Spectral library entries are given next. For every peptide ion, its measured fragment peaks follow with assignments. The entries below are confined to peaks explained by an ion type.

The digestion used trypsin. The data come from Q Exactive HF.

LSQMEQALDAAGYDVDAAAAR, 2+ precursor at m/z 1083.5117
<pre>
#1 [136.076, 73] imm(Y)
#2 [175.118, 300] y1
#3 [201.123, 69] b2
#4 [216.098, 220] SQ internal
#5 [240.097, 83] EQ-H2O internal
#6 [243.078, 87] ME-H2O internal
#7 [246.157, 131] y2
#8 [258.109, 123] EQ internal
#9 [260.106, 71] QM internal
#10 [261.090, 109] ME internal
#11 [311.169, 297] b3-H2O
#12 [313.185, 85] QAL internal
#13 [317.194, 105] y3
#14 [329.182, 238] b3
#15 [347.138, 80] SQM internal
#16 [388.230, 128] y4
#17 [389.148, 258] QME internal
#18 [459.268, 999] y5
#19 [476.182, 108] SQME internal
#20 [574.292, 138] y6
#21 [673.360, 469] y7
#22 [770.351, 78] b7-H2O
#23 [788.391, 217] y8
#24 [789.385, 88] y16++
#25 [951.454, 105] y9
#26 [1008.475, 521] y10
#27 [1079.510, 395] y11
#28 [1150.548, 500] y12
#29 [1265.575, 460] y13
#30 [1560.712, 91] y16-NH3
#31 [1577.753, 108] y16
</pre>
Chance of being right: 0.99

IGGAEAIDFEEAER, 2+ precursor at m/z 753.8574
<pre>
#1 [120.081, 396] imm(F)
#2 [171.112, 259] b2
#3 [175.120, 456] y1
#4 [228.135, 656] b3
#5 [315.131, 256] GGAE internal
#6 [780.349, 814] y6
#7 [895.377, 999] y7
#8 [1008.460, 300] y8
#9 [1079.496, 506] y9
#10 [1208.534, 255] y10
</pre>
Chance of being right: 0.99

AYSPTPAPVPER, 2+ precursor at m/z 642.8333
<pre>
#1 [136.076, 630] imm(Y)
#2 [141.102, 213] PA-CO internal
#3 [157.097, 116] SP-CO internal
#4 [169.097, 272] PA internal
#5 [169.134, 199] PV-CO internal
#6 [171.113, 288] PT-CO internal
#7 [175.118, 393] y1
#8 [185.091, 155] SP internal
#9 [197.128, 135] PV internal
#10 [199.108, 203] PT internal
#11 [207.112, 428] a2
#12 [235.108, 240] b2
#13 [286.141, 105] SPT internal
#14 [384.187, 188] y3-NH3
#15 [401.213, 299] y3
#16 [580.310, 105] y5-NH3
#17 [597.335, 552] y5
#18 [668.374, 113] y6
#19 [765.422, 999] y7
#20 [866.459, 98] y8
#21 [963.520, 255] y9
</pre>
Chance of being right: 0.99

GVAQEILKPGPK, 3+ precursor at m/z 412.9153
<pre>
#1 [129.103, 999] a2
#2 [155.081, 57] PG internal
#3 [157.097, 80] b2
#4 [200.103, 161] AQ internal
#5 [244.165, 114] y2
#6 [301.188, 102] y3
#7 [329.146, 84] AQE internal
#8 [398.240, 691] y4
#9 [526.334, 145] y5
#10 [639.424, 103] y6
#11 [752.495, 122] y7
#12 [881.543, 177] y8
</pre>
Chance of being right: 0.99